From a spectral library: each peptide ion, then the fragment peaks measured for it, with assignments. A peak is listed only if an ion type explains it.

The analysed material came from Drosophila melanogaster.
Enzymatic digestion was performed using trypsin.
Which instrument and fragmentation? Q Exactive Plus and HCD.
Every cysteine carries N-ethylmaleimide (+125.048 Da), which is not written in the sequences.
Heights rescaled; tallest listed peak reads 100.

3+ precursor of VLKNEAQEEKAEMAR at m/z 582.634
175.119 5 y1
185.165 50 a2
213.160 15 b2
242.186 6 internal LK
244.093 4 internal NE
246.156 3 y2
353.190 5 y6(2+)
377.198 6 y3
408.705 4 y7-H2O(2+)
417.712 5 y7(2+)
455.299 3 b4
473.227 4 y8-H2O(2+)
506.241 24 y4
511.916 58 y13(3+)
549.611 31 y14(3+)
576.630 3 precursor-H2O(3+)
576.960 8 precursor-NH3(3+)
577.276 26 y5
637.295 4 y11-H2O(2+)
646.302 11 y11(2+)
655.377 3 b6
694.812 10 y12-NH3(2+)
703.323 79 y12(2+)
705.374 10 y6
758.364 4 y13-H2O(2+)
758.857 10 y13-NH3(2+)
767.370 100 y13(2+)
823.912 16 y14(2+)
834.413 8 y7
912.479 3 b8
963.457 8 y8
1041.520 3 b9
1091.523 5 y9
1162.556 4 y10
1291.601 3 y11
Certainty: very high

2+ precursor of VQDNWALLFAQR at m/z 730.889
101.072 11 imm Q
120.081 100 imm F
159.092 7 imm W
175.119 20 y1
185.128 9 internal AL
200.140 39 a2
211.108 19 b2-NH3
228.135 61 b2
244.093 8 internal QD
303.178 10 y2
343.162 13 b3
374.215 21 y3
521.284 36 y4
634.369 34 y5
672.348 7 y11-H2O(2+)
722.376 13 precursor-NH3(2+)
747.452 38 y6
818.489 52 y7
1004.570 18 y8
1118.614 14 y9
1216.607 7 y10-NH3
1233.640 49 y10
Certainty: very high

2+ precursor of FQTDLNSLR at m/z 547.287
84.045 5 imm Q-NH3
86.097 44 imm L/I
88.040 3 imm D
101.072 5 imm Q
120.081 100 imm F
175.119 11 y1
183.113 3 internal SL-H2O
201.124 26 internal SL
229.119 4 internal DL
248.139 3 a2
259.108 17 b2-NH3
276.134 35 b2
375.235 5 y3
377.182 3 b3
464.746 13 y8-H2O(2+)
489.279 10 y4
538.278 7 precursor-H2O(2+)
538.776 8 precursor-NH3(2+)
602.363 16 y5
717.389 16 y6
800.428 3 y7-H2O
818.437 85 y7
929.469 10 y8-NH3
946.499 3 y8
Certainty: very high

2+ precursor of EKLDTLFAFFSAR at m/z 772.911
120.081 38 imm F
175.119 17 y1
197.129 5 internal TL-H2O
215.139 8 internal TL
240.135 100 b2-H2O
258.145 23 b2
312.156 6 internal LDT-H2O
330.166 6 internal LDT
333.188 13 y3
353.219 21 b3-H2O
371.229 47 b3
468.246 22 b4-H2O
480.257 19 y4
486.256 19 b4
569.294 11 b5-H2O
587.305 6 b5
627.326 25 y5
682.379 10 b6-H2O
698.363 48 y6
700.388 10 b6
708.389 18 y12(2+)
763.905 59 precursor-H2O(2+)
845.431 97 y7
900.483 7 b8-H2O
958.515 37 y8
1059.562 42 y9
1174.591 64 y10
1287.676 81 y11
Certainty: very high